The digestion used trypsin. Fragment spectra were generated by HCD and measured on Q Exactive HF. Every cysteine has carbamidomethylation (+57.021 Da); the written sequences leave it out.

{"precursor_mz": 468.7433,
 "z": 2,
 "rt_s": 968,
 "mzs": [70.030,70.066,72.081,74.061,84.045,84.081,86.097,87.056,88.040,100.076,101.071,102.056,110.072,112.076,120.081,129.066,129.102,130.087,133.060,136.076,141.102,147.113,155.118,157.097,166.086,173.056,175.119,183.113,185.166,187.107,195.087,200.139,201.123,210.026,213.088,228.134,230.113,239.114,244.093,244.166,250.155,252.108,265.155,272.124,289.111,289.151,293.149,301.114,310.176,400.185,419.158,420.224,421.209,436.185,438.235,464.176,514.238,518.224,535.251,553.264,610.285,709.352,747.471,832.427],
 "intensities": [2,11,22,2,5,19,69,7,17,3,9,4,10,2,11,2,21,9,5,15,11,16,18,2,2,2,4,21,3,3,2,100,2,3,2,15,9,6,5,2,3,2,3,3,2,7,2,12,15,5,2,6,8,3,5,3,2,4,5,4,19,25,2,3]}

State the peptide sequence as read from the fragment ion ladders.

Taking the precursor at m/z 468.7433 with its charge of 2+, we get a neutral mass of 935.472 Da.

y series from the C-terminal end, starting value H2O + H+ (19.018):
y1 147.113: +128.095 = K
y2 310.176: +163.063 = Y
y3 438.235: +128.059 = Q
y4 553.264: +115.029 = D
y5 610.285: +57.021 = G
y6 709.352: +99.067 = V
Spacing between the final y ion and MH+: 227.13 = a mass that would fit A + R, or L/I + N, or Q + V

Putting the steps together: [gap 227.13]VGDQYK. This is not a full sequence.

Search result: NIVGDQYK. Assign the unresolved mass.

NI accounts for the 227.13 gap (calc. 227.127).
The peptide's calculated mass is 935.471 Da.

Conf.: 99%
What each peak is:
ion	m/z
immonium V	72.081
immonium Q-17	84.045
immonium K-17	84.081
immonium L/I	86.097
a1	87.056
immonium D	88.040
immonium Q	101.071
y1-18	129.102
y1-17	130.087
immonium Y	136.076
y1	147.113
int VG	157.097
int GD	173.056
a2	200.139
b2	228.134
int DQ	244.093
int VGD	272.124
y2-17	293.149
int GDQ	301.114
y2	310.176
int VGDQ	400.185
y3-18	420.224
y3-17	421.209
y3	438.235
int GDQY	464.176
y4-18	535.251
y4	553.264
y5	610.285
y6	709.352